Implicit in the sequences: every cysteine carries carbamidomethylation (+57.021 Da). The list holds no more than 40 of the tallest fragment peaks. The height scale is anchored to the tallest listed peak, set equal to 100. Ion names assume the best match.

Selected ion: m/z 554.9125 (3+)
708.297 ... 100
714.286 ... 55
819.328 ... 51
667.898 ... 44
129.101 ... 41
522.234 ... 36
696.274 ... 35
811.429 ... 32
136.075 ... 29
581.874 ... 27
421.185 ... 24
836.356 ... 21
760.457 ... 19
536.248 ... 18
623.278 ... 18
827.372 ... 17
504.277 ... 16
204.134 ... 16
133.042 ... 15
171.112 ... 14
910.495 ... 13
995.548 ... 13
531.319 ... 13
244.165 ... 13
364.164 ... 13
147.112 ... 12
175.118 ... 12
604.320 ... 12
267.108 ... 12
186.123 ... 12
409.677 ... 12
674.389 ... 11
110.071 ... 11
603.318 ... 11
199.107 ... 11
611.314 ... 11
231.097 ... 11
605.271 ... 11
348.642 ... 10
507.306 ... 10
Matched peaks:
ion	m/z
y1+ +K	147.11
y2+ +G	204.13
y3+ +C	364.16
y4+ +G	421.19
y5+ +T	522.23
y7+ +GE	708.30
y8+ +Q	836.36
b2+ +EH	267.11
b6+	714.29
b7+ +I	827.37
y1-H2O+	129.10
y2-H2O+	186.12
y8-NH3+	819.33
y8-H2O++	409.68
b5-H2O+	536.25
b6-H2O+	696.27
b6-H2O++	348.64
internal-ET	231.10
imm. H	110.07
imm. C(cam)	133.04
Interpretation: EHSVTCIQGETGCGK
Certainty: 0.99
Lower-ranked matches: none
Elemental formula: C65H107N21O26S2
Monoisotopic mass: 1661.7138 Da
Share of listed intensity explained: 60%
Protein: Helicase associated domain (Ha2) protein (TGME49_318440, A0A125YMN8)
Position in protein: 296-310
Species: Toxoplasma gondii
Measured neutral mass: 1661.716 Da

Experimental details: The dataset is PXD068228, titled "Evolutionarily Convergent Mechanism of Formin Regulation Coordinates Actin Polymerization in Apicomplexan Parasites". Sample from Toxoplasma gondii ME49. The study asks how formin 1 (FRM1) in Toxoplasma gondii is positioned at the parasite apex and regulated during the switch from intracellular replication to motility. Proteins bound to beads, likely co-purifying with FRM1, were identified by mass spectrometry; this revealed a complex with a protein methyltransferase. Sample details: strain: ME49; extract: in-gel tryptic digest. Protease used: trypsin. Spectra were acquired on Orbitrap Eclipse.